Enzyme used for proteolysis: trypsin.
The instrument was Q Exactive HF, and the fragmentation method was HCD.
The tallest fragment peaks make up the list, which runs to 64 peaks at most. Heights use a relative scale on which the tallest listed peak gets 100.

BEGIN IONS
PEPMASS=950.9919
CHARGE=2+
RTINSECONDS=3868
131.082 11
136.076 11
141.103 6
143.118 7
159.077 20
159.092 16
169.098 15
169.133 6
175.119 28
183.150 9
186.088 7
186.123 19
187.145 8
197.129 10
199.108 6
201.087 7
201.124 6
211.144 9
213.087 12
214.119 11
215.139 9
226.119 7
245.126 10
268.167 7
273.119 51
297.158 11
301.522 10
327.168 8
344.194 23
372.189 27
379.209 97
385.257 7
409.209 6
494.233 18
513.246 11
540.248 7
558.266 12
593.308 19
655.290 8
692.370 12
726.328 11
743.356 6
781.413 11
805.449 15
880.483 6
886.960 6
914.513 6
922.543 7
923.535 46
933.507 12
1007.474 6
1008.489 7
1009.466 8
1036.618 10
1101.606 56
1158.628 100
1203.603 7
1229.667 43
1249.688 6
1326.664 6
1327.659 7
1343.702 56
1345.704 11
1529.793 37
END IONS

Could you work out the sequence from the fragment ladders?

Precursor neutral mass is 1899.969 Da (m/z 950.9919, charge state 2+).

y series, read from the C-terminus, beginning at water plus a proton (19.018):
y1 175.119: +156.101 = R
y3 379.209: +204.090 = a mass that would fit F + G
y4 494.233: +115.024 = D
y5 593.308: +99.075 = V
y6 692.370: +99.062 = V
y7 805.449: +113.079 = L/I
y8 933.507: +128.058 = Q
y10 1101.606: +168.099 = a mass that would fit A + P
y11 1158.628: +57.022 = G
y12 1229.667: +71.039 = A
y13 1343.702: +114.035 = N
y14 1529.793: +186.091 = W
End of the y ladder to MH+: 371.18 = an unassigned stretch

Start at 1.007 (a proton) and follow the b series from the N-terminus:
b2 159.077: +158.070 = a mass that would fit A + S, or G + T
b3 273.119: +114.042 = N
b4 372.189: +99.070 = V
b5 558.266: +186.077 = W
b7 743.356: +185.090 = a mass that would fit A + N, or G + Q

These singly charged ions give only part of the sequence: <158.070>NVWNAG<168.099>QLVVD<204.090>R. Read L as L or I.

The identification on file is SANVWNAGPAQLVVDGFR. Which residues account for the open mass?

SA accounts for the 158.070 gap (calc. 158.069).
PA accounts for the 168.099 gap (calc. 168.090).
GF accounts for the 204.090 gap (calc. 204.090).
The whole peptide comes to 1899.959 Da, against 1899.969 measured.

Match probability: 99%
Peak identities:
1158.628 y11
379.209 y3
1343.702 y13
1101.606 y10
273.119 b3
1229.667 y12
1529.793 y14
175.119 y1
372.189 b4
344.194 a4
159.077 b2
593.308 y5
186.123 int(NV-CO)
494.233 y4
159.092 W immonium
805.449 y7
169.098 int(PA)
558.266 b5
692.370 y6
933.507 y8
131.082 a2
214.119 int(NV)
726.328 b7-NH3
297.158 int(PAQ)
245.126 a3
655.290 b6-NH3
226.119 int(AGP)
540.248 b5-H2O
186.088 int(AN)
1327.659 y13-NH3 isotope
141.103 int(PA-CO)
1326.664 y13-NH3
743.356 b7